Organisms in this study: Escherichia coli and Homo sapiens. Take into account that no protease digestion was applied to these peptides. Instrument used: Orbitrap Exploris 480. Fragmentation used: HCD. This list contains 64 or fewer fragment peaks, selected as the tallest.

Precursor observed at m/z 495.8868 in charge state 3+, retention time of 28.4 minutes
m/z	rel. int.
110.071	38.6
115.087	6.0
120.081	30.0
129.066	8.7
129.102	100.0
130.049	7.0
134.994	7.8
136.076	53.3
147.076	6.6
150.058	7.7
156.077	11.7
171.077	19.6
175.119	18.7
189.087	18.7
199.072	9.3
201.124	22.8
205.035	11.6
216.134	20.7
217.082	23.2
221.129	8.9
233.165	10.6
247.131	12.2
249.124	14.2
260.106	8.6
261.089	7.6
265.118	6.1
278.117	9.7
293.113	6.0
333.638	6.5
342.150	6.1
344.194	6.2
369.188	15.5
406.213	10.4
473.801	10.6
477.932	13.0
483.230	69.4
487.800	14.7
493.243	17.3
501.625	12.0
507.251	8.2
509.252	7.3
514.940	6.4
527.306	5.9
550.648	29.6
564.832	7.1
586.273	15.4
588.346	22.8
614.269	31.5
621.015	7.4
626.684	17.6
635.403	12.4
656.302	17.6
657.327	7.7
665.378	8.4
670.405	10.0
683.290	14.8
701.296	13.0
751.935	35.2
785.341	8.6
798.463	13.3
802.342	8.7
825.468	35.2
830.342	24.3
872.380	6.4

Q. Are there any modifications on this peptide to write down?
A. Modifications to report: none.

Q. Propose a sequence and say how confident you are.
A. RPDNMSEYSKQM - near certain, 99%

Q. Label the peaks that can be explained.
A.
* 136.076 = imm. Y
* 150.058 = y1
* 260.106 = y2-H2O
* 261.089 = y2-NH3
* 278.117 = y2
* 342.150 = b6-H2O++
* 344.194 = int SKQ
* 369.188 = b3
* 406.213 = y3
* 483.230 = b4
* 493.243 = y4
* 586.273 = a5
* 614.269 = b5
* 656.302 = y5
* 683.290 = b6-H2O
* 701.296 = b6
* 785.341 = y6
* 830.342 = b7
* 872.380 = y7